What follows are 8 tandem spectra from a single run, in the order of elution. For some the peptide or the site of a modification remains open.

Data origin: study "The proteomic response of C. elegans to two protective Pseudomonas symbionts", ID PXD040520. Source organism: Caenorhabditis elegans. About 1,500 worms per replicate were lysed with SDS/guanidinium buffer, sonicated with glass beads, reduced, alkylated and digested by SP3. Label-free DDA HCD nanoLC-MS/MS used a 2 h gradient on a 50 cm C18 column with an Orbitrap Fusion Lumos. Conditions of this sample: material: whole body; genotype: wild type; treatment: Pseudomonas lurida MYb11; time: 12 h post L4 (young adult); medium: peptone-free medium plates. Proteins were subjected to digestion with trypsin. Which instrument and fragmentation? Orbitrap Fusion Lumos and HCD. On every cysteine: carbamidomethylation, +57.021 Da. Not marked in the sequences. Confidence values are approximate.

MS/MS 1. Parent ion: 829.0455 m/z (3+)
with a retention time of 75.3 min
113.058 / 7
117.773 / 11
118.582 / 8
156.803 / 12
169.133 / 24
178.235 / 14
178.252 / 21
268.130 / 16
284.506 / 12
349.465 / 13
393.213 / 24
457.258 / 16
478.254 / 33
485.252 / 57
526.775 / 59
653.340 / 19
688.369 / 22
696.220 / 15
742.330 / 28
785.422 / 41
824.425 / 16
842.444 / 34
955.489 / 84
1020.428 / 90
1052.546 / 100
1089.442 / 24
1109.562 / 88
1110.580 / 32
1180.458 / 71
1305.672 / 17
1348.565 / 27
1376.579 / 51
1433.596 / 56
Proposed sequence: RDAAAPCYDCPVGPP[+15.9949]GPP[+15.9949]GNIGSK (0.40)
Assigned peaks:
113.058 / 7 [?]
117.773 / 11 [?]
118.582 / 8 [?]
156.803 / 12 [?]
169.133 / 24 [?]
178.235 / 14 [?]
178.252 / 21 [?]
268.130 / 16 [internal GPP[+15.9949]]
284.506 / 12 [?]
349.465 / 13 [?]
393.213 / 24 [y8(2+)]
457.258 / 16 [a5]
478.254 / 33 [y10(2+)]
485.252 / 57 [b5]
526.775 / 59 [y11(2+)]
653.340 / 19 [y14(2+)]
688.369 / 22 [y7]
696.220 / 15 [internal PCYDC]
742.330 / 28 [b7]
785.422 / 41 [y8]
824.425 / 16 [y9-H2O]
842.444 / 34 [y9]
955.489 / 84 [y10]
1020.428 / 90 [b9]
1052.546 / 100 [y11]
1089.442 / 24 [?]
1109.562 / 88 [y12]
1110.580 / 32 [?]
1180.458 / 71 [b10]
1305.672 / 17 [y14]
1348.565 / 27 [?]
1376.579 / 51 [b12]
1433.596 / 56 [b13]

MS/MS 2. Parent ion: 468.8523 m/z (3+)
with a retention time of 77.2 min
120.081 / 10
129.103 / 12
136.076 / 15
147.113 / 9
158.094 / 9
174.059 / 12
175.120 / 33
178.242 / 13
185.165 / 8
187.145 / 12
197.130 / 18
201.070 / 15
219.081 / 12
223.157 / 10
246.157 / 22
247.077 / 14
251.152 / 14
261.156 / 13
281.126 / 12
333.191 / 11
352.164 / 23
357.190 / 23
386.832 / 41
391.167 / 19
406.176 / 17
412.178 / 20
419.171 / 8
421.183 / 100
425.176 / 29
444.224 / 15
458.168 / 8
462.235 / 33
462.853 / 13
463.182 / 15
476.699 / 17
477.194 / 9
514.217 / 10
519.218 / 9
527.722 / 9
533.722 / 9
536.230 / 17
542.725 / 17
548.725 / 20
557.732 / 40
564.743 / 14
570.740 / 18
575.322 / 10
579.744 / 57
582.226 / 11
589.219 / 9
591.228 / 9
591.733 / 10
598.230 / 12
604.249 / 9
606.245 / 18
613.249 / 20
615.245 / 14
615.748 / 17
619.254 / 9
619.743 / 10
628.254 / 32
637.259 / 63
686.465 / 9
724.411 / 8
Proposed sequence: MDSTEPPFSEAR + a calcium ion in place of two protons (+37.947 Da) (site open) (0.90)
Assigned peaks:
120.081 / 10 [imm F]
129.103 / 12 [?]
136.076 / 15 [?]
147.113 / 9 [?]
158.094 / 9 [y1-NH3]
174.059 / 12 [?]
175.120 / 33 [y1]
178.242 / 13 [?]
185.165 / 8 [?]
187.145 / 12 [?]
197.130 / 18 [?]
201.070 / 15 [?]
219.081 / 12 [a2]
223.157 / 10 [?]
246.157 / 22 [y2]
247.077 / 14 [b2]
251.152 / 14 [?]
261.156 / 13 [?]
281.126 / 12 [?]
333.191 / 11 [?]
352.164 / 23 [?]
357.190 / 23 [?]
386.832 / 41 [y10(3+)]
391.167 / 19 [?]
406.176 / 17 [?]
412.178 / 20 [y7-H2O(2+)]
419.171 / 8 [?]
421.183 / 100 [y7(2+)]
425.176 / 29 [y11(3+)]
444.224 / 15 [?]
458.168 / 8 [?]
462.235 / 33 [?]
462.853 / 13 [p-H2O(3+)]
463.182 / 15 [p-NH3(3+)]
476.699 / 17 [y8-H2O(2+)]
477.194 / 9 [y8-NH3(2+)]
514.217 / 10 [?]
519.218 / 9 [?]
527.722 / 9 [y9-NH3(2+)]
533.722 / 9 [?]
536.230 / 17 [y9(2+)]
542.725 / 17 [?]
548.725 / 20 [?]
557.732 / 40 [?]
564.743 / 14 [?]
570.740 / 18 [y10-H2O(2+)]
575.322 / 10 [?]
579.744 / 57 [y10(2+)]
582.226 / 11 [?]
589.219 / 9 [?]
591.228 / 9 [?]
591.733 / 10 [?]
598.230 / 12 [?]
604.249 / 9 [?]
606.245 / 18 [?]
613.249 / 20 [?]
615.245 / 14 [?]
615.748 / 17 [?]
619.254 / 9 [?]
619.743 / 10 [?]
628.254 / 32 [y11-H2O(2+)]
637.259 / 63 [y11(2+)]
686.465 / 9 [?]
724.411 / 8 [?]

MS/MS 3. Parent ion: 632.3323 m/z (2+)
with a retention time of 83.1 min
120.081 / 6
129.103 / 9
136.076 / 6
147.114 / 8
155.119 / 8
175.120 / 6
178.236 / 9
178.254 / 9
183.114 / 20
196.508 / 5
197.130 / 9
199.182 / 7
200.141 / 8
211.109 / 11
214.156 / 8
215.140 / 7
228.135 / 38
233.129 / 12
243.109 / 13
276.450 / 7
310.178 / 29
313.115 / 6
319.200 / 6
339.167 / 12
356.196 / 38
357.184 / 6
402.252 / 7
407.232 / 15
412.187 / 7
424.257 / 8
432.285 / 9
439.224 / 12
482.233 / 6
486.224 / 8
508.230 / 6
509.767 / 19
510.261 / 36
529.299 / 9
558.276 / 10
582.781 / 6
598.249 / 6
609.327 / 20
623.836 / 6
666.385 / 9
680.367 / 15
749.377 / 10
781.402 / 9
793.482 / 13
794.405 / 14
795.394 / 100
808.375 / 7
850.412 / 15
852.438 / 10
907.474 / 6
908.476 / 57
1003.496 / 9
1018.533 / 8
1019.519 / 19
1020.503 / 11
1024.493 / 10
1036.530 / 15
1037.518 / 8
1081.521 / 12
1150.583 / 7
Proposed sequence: LNQIN[+0.9840]AVAEYK (0.98)
Modifications: deamidation on N5
Molecular formula: C56H90N14O19
Calculated mass: 1262.6507 Da
Bond coverage: 10 of 10
Residues whose order the peaks leave open: none
Assigned peaks:
120.081 / 6 [?]
129.103 / 9 [y1-H2O]
136.076 / 6 [imm Y]
147.114 / 8 [y1]
155.119 / 8 [?]
175.120 / 6 [?]
178.236 / 9 [?]
178.254 / 9 [?]
183.114 / 20 [?]
196.508 / 5 [?]
197.130 / 9 [?]
199.182 / 7 [?]
200.141 / 8 [a2]
211.109 / 11 [b2-NH3]
214.156 / 8 [?]
215.140 / 7 [?]
228.135 / 38 [b2]
233.129 / 12 [?]
243.109 / 13 [internal NQ]
276.450 / 7 [?]
310.178 / 29 [y2]
313.115 / 6 [?]
319.200 / 6 [?]
339.167 / 12 [b3-NH3]
356.196 / 38 [b3]
357.184 / 6 [?]
402.252 / 7 [?]
407.232 / 15 [?]
412.187 / 7 [?]
424.257 / 8 [?]
432.285 / 9 [?]
439.224 / 12 [y3]
482.233 / 6 [?]
486.224 / 8 [?]
508.230 / 6 [?]
509.767 / 19 [y9-H2O(2+)]
510.261 / 36 [y4]
529.299 / 9 [?]
558.276 / 10 [?]
582.781 / 6 [?]
598.249 / 6 [?]
609.327 / 20 [y5]
623.836 / 6 [?]
666.385 / 9 [?]
680.367 / 15 [y6]
749.377 / 10 [?]
781.402 / 9 [?]
793.482 / 13 [?]
794.405 / 14 [?]
795.394 / 100 [y7]
808.375 / 7 [?]
850.412 / 15 [?]
852.438 / 10 [?]
907.474 / 6 [?]
908.476 / 57 [y8]
1003.496 / 9 [?]
1018.533 / 8 [y9-H2O]
1019.519 / 19 [y9-NH3]
1020.503 / 11 [?]
1024.493 / 10 [?]
1036.530 / 15 [y9]
1037.518 / 8 [?]
1081.521 / 12 [?]
1150.583 / 7 [y10]

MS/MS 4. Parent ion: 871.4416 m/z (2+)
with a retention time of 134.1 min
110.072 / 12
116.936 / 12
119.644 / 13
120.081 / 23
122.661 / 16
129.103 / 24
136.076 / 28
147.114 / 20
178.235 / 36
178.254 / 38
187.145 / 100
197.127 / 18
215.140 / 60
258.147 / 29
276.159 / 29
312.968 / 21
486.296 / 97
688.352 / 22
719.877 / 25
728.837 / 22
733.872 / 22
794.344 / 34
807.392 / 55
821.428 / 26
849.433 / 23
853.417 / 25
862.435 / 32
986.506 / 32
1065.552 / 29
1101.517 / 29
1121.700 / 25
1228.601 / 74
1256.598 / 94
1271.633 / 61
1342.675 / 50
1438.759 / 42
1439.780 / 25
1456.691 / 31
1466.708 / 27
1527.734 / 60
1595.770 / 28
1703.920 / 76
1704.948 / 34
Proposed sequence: TLANAGLDLSVYPLEK + a potassium ion in place of a proton (+37.956 Da) (site open) (0.90)
Assigned peaks:
110.072 / 12 [?]
116.936 / 12 [?]
119.644 / 13 [?]
120.081 / 23 [?]
122.661 / 16 [?]
129.103 / 24 [y1-H2O]
136.076 / 28 [imm Y]
147.114 / 20 [y1]
178.235 / 36 [?]
178.254 / 38 [?]
187.145 / 100 [a2]
197.127 / 18 [b2-H2O]
215.140 / 60 [b2]
258.147 / 29 [y2-H2O]
276.159 / 29 [y2]
312.968 / 21 [?]
486.296 / 97 [y4]
688.352 / 22 [?]
719.877 / 25 [?]
728.837 / 22 [?]
733.872 / 22 [?]
794.344 / 34 [b8]
807.392 / 55 [?]
821.428 / 26 [?]
849.433 / 23 [?]
853.417 / 25 [?]
862.435 / 32 [p-H2O(2+)]
986.506 / 32 [?]
1065.552 / 29 [?]
1101.517 / 29 [y9]
1121.700 / 25 [?]
1228.601 / 74 [a12]
1256.598 / 94 [b12]
1271.633 / 61 [y11]
1342.675 / 50 [y12]
1438.759 / 42 [?]
1439.780 / 25 [?]
1456.691 / 31 [y13]
1466.708 / 27 [b14]
1527.734 / 60 [y14]
1595.770 / 28 [b15]
1703.920 / 76 [?]
1704.948 / 34 [?]

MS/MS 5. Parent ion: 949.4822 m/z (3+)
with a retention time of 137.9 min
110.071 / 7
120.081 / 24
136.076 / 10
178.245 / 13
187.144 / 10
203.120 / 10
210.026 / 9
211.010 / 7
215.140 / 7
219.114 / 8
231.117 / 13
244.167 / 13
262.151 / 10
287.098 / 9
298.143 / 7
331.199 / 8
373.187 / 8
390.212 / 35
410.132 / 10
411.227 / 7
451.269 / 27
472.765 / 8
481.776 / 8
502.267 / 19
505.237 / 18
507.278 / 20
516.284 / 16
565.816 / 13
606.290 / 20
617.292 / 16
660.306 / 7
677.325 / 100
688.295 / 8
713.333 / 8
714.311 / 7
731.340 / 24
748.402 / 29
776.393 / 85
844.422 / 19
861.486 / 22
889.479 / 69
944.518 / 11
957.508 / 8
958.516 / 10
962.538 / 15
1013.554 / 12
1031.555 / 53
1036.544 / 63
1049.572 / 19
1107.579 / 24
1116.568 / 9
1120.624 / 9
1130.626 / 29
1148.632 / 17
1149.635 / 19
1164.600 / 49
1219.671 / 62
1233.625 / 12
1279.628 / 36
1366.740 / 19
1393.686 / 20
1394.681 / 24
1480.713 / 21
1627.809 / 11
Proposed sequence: TIVHPAEITSVAFSNN[+0.9840]GAFLVATDQSR (0.90)
Modifications: deamidation on N16
Molecular formula: C125H196N34O42
Calculated mass: 2845.4246 Da
Bond coverage: 21 of 26
Residues whose order the peaks leave open: T1-I2, V3-H4, P5-E7, S26-R27
Assigned peaks:
110.071 / 7 [imm H]
120.081 / 24 [imm F]
136.076 / 10 [?]
178.245 / 13 [?]
187.144 / 10 [a2]
203.120 / 10 [?]
210.026 / 9 [?]
211.010 / 7 [?]
215.140 / 7 [b2]
219.114 / 8 [internal AF]
231.117 / 13 [?]
244.167 / 13 [?]
262.151 / 10 [y2]
287.098 / 9 [internal NN[+0.9840]G]
298.143 / 7 [internal PAE]
331.199 / 8 [?]
373.187 / 8 [y3-NH3]
390.212 / 35 [y3]
410.132 / 10 [?]
411.227 / 7 [internal PAEI]
451.269 / 27 [b4]
472.765 / 8 [b9-H2O(2+)]
481.776 / 8 [b9(2+)]
502.267 / 19 [?]
505.237 / 18 [y4]
507.278 / 20 [?]
516.284 / 16 [b10-H2O(2+)]
565.816 / 13 [b11-H2O(2+)]
606.290 / 20 [y5]
617.292 / 16 [?]
660.306 / 7 [y6-NH3]
677.325 / 100 [y6]
688.295 / 8 [?]
713.333 / 8 [?]
714.311 / 7 [?]
731.340 / 24 [?]
748.402 / 29 [b7]
776.393 / 85 [y7]
844.422 / 19 [?]
861.486 / 22 [b8]
889.479 / 69 [y8]
944.518 / 11 [b9-H2O]
957.508 / 8 [?]
958.516 / 10 [?]
962.538 / 15 [b9]
1013.554 / 12 [?]
1031.555 / 53 [b10-H2O]
1036.544 / 63 [y9]
1049.572 / 19 [b10]
1107.579 / 24 [y10]
1116.568 / 9 [?]
1120.624 / 9 [?]
1130.626 / 29 [b11-H2O]
1148.632 / 17 [b11]
1149.635 / 19 [b11 iso1]
1164.600 / 49 [y11]
1219.671 / 62 [b12]
1233.625 / 12 [?]
1279.628 / 36 [y12]
1366.740 / 19 [b13]
1393.686 / 20 [y13]
1394.681 / 24 [y13 iso1]
1480.713 / 21 [y14]
1627.809 / 11 [?]

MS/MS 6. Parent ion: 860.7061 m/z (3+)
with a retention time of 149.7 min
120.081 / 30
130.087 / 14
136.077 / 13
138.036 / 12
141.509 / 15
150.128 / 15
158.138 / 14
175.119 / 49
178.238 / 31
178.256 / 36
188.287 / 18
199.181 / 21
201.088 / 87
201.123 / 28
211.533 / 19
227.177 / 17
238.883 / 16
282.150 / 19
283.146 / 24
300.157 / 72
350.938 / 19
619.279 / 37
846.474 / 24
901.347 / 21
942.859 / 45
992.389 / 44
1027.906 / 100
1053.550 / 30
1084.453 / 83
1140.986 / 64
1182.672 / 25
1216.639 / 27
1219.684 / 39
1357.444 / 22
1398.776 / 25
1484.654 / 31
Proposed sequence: EAVLLAVSCDAFAFGQEDTNNDR with a potassium ion in place of a proton (+37.956 Da) (unlocalised) (0.40)
Assigned peaks:
120.081 / 30 [imm F]
130.087 / 14 [?]
136.077 / 13 [?]
138.036 / 12 [?]
141.509 / 15 [?]
150.128 / 15 [?]
158.138 / 14 [?]
175.119 / 49 [y1]
178.238 / 31 [?]
178.256 / 36 [?]
188.287 / 18 [?]
199.181 / 21 [internal LL-CO]
201.088 / 87 [b2]
201.123 / 28 [?]
211.533 / 19 [?]
227.177 / 17 [internal LL]
238.883 / 16 [?]
282.150 / 19 [b3-H2O]
283.146 / 24 [?]
300.157 / 72 [b3]
350.938 / 19 [?]
619.279 / 37 [y5]
846.474 / 24 [?]
901.347 / 21 [?]
942.859 / 45 [y16(2+)]
992.389 / 44 [y17(2+)]
1027.906 / 100 [y18(2+)]
1053.550 / 30 [?]
1084.453 / 83 [y19(2+)]
1140.986 / 64 [y20(2+)]
1182.672 / 25 [?]
1216.639 / 27 [?]
1219.684 / 39 [?]
1357.444 / 22 [?]
1398.776 / 25 [?]
1484.654 / 31 [y13]

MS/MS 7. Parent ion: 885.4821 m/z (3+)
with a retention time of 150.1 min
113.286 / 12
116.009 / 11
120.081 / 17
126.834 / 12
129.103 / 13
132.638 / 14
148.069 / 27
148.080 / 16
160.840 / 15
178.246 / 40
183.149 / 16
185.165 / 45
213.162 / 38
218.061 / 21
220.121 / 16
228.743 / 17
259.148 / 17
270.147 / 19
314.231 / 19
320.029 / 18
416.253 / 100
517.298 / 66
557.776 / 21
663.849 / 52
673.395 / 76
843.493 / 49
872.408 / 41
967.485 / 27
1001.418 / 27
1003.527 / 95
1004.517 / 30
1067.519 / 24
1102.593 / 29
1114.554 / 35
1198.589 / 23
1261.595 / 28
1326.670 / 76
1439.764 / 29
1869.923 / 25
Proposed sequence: VILEN[+0.9840]GKELDVDLLVCGIGVTPATK (0.90)
Modifications: deamidation on N5
Molecular formula: C117H200N28O39S
Calculated mass: 2653.4248 Da
Bond coverage: 9 of 24
Residues whose order the peaks leave open: V1-I2, L3-D12, G17-I18, G19-V20, P22-K25
Assigned peaks:
113.286 / 12 [?]
116.009 / 11 [?]
120.081 / 17 [?]
126.834 / 12 [?]
129.103 / 13 [y1-H2O]
132.638 / 14 [?]
148.069 / 27 [?]
148.080 / 16 [?]
160.840 / 15 [?]
178.246 / 40 [?]
183.149 / 16 [?]
185.165 / 45 [a2]
213.162 / 38 [b2]
218.061 / 21 [internal CG]
220.121 / 16 [?]
228.743 / 17 [?]
259.148 / 17 [y5(2+)]
270.147 / 19 [internal TPA]
314.231 / 19 [?]
320.029 / 18 [?]
416.253 / 100 [y4]
517.298 / 66 [y5]
557.776 / 21 [?]
663.849 / 52 [b12(2+)]
673.395 / 76 [y7]
843.493 / 49 [y9]
872.408 / 41 [?]
967.485 / 27 [?]
1001.418 / 27 [?]
1003.527 / 95 [y10]
1004.517 / 30 [?]
1067.519 / 24 [?]
1102.593 / 29 [y11]
1114.554 / 35 [?]
1198.589 / 23 [?]
1261.595 / 28 [?]
1326.670 / 76 [b12]
1439.764 / 29 [b13]
1869.923 / 25 [?]

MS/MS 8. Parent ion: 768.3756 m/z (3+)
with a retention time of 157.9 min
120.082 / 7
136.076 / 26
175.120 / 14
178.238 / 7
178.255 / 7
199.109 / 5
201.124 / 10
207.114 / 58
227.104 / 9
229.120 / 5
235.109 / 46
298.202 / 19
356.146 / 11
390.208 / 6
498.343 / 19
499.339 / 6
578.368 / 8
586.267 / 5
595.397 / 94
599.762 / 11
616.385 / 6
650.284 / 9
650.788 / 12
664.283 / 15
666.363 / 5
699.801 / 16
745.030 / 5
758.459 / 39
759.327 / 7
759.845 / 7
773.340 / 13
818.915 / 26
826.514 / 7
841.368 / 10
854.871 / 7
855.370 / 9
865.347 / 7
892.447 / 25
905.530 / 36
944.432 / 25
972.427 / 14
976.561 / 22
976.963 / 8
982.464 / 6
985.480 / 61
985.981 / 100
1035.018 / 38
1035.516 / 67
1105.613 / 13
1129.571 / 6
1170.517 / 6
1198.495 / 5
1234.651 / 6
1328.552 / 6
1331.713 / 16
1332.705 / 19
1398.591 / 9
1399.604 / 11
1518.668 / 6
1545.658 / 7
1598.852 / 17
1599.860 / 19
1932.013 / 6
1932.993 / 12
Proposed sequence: AYVGEFPGIPEEAFYPPIIR plus a potassium ion in place of a proton (+37.956 Da), site not determined (0.90)
Assigned peaks:
120.082 / 7 [imm F]
136.076 / 26 [imm Y]
175.120 / 14 [y1]
178.238 / 7 [?]
178.255 / 7 [?]
199.109 / 5 [internal PE-CO]
201.124 / 10 [?]
207.114 / 58 [a2]
227.104 / 9 [internal PE]
229.120 / 5 [?]
235.109 / 46 [b2]
298.202 / 19 [y5(2+)]
356.146 / 11 [internal PEE]
390.208 / 6 [?]
498.343 / 19 [y4]
499.339 / 6 [?]
578.368 / 8 [y5-NH3]
586.267 / 5 [?]
595.397 / 94 [y5]
599.762 / 11 [?]
616.385 / 6 [?]
650.284 / 9 [?]
650.788 / 12 [?]
664.283 / 15 [?]
666.363 / 5 [y11(2+)]
699.801 / 16 [?]
745.030 / 5 [?]
758.459 / 39 [y6]
759.327 / 7 [?]
759.845 / 7 [?]
773.340 / 13 [?]
818.915 / 26 [?]
826.514 / 7 [?]
841.368 / 10 [?]
854.871 / 7 [?]
855.370 / 9 [?]
865.347 / 7 [?]
892.447 / 25 [?]
905.530 / 36 [y7]
944.432 / 25 [a9]
972.427 / 14 [b9]
976.561 / 22 [y8]
976.963 / 8 [y17-NH3(2+)]
982.464 / 6 [?]
985.480 / 61 [y17(2+)]
985.981 / 100 [y17(2+) iso1]
1035.018 / 38 [y18(2+)]
1035.516 / 67 [y18(2+) iso1]
1105.613 / 13 [y9]
1129.571 / 6 [?]
1170.517 / 6 [?]
1198.495 / 5 [?]
1234.651 / 6 [y10]
1328.552 / 6 [?]
1331.713 / 16 [y11]
1332.705 / 19 [y11 iso1]
1398.591 / 9 [b13]
1399.604 / 11 [b13 iso1]
1518.668 / 6 [?]
1545.658 / 7 [b14]
1598.852 / 17 [y14]
1599.860 / 19 [y14 iso1]
1932.013 / 6 [?]
1932.993 / 12 [?]